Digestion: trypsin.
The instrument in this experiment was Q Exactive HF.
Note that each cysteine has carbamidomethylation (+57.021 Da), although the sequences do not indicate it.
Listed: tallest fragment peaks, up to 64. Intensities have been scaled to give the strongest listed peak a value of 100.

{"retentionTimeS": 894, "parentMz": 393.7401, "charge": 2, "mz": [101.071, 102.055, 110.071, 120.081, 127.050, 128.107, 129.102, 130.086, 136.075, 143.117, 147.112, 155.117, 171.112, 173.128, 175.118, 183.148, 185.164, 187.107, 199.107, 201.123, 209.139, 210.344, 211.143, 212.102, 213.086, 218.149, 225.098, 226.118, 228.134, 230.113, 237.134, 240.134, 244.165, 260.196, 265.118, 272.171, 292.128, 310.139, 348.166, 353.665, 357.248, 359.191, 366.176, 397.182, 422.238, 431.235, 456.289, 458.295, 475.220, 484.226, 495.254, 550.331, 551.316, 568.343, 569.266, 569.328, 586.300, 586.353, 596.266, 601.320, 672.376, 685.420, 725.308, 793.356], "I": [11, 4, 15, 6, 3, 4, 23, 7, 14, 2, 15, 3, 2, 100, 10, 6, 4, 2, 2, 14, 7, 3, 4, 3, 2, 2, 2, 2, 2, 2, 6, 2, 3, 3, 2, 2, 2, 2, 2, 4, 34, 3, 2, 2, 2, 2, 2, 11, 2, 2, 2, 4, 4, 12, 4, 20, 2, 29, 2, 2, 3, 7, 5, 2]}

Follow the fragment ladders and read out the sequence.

Since the precursor at m/z 393.7401 has charge 2+, its neutral mass is 785.466 Da.

y ladder (C-terminus first), start = water + proton (19.018):
y1 147.112: +128.094 = K
y2 260.196: +113.084 = L/I
y3 357.248: +97.052 = P
y4 458.295: +101.047 = T
y5 586.353: +128.058 = Q
y6 685.420: +99.067 = V
Interval from the last y ion to the full peptide (MH+): 101.05 = T

The matched sequence, TVQTPIK, has a theoretical mass of 785.465 Da. The mass differences alone cannot distinguish L from I.

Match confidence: high, 99%
Annotated peaks:
147.112,y1
260.196,y2
357.248,y3
458.295,y4
586.353,y5
685.420,y6
201.123,b2
129.102,y1-H2O
130.086,y1-NH3
568.343,y5-H2O
569.328,y5-NH3
173.128,a2
171.112,TP-CO internal
183.148,PI-CO internal
199.107,TP internal
211.143,PI internal
212.102,QT-H2O internal
228.134,VQ internal
230.113,QT internal
101.071,imm. Q